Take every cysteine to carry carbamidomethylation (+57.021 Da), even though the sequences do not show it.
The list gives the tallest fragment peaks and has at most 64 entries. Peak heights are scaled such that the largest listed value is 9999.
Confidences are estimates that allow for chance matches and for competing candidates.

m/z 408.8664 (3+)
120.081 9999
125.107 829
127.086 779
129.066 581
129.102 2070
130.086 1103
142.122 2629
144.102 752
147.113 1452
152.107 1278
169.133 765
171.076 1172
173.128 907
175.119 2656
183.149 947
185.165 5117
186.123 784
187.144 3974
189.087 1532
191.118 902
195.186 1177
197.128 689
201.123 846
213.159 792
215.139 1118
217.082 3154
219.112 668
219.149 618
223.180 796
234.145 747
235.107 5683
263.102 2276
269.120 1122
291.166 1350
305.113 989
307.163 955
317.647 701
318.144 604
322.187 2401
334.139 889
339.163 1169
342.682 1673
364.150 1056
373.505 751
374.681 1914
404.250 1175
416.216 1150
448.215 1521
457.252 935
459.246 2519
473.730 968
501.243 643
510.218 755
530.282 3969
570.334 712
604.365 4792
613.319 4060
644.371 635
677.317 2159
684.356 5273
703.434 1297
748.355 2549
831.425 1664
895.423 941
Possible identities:
* LTDFAM[Oxidation]AHFR, probability 99%
PTMs: oxidation on M6
Elemental formula: C55H81N15O15S
Theoretical neutral mass: 1223.5757 Da
Matched intensity: 48%
Protein: Interleukin-1 receptor-associated kinase 3 (IRAK3, Q9Y616)
Location: 309-318
Protein's organism: Homo sapiens
Measured neutral mass: 1223.577 Da
Labelled peaks: {"120.081": "imm F", "175.119": "y1", "187.144": "a2", "197.128": "b2-H2O", "215.139": "b2", "307.163": "y5-CH4SO(2+)", "322.187": "y2", "334.139": "internal DFA", "339.163": "y5(2+)", "342.682": "y6-CH4SO(2+)", "364.150": "internal TDF", "374.681": "y6(2+)", "416.216": "y7-CH4SO(2+)", "448.215": "y7(2+)", "459.246": "y3", "530.282": "y4", "613.319": "y5-CH4SO", "677.317": "y5", "684.356": "y6-CH4SO", "748.355": "y6", "831.425": "y7-CH4SO", "895.423": "y7"}

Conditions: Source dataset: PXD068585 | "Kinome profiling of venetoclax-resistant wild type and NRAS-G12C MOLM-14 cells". Source organism: Homo sapiens. Conditions of this sample: strain: MOLM-14; material: cells; genotype: NRAS G12C; extract: multiplexed kinase inhibitor bead enrichment. The digesting enzyme was trypsin. The fragmentation method was HCD, and the measurements were made on Q Exactive HF.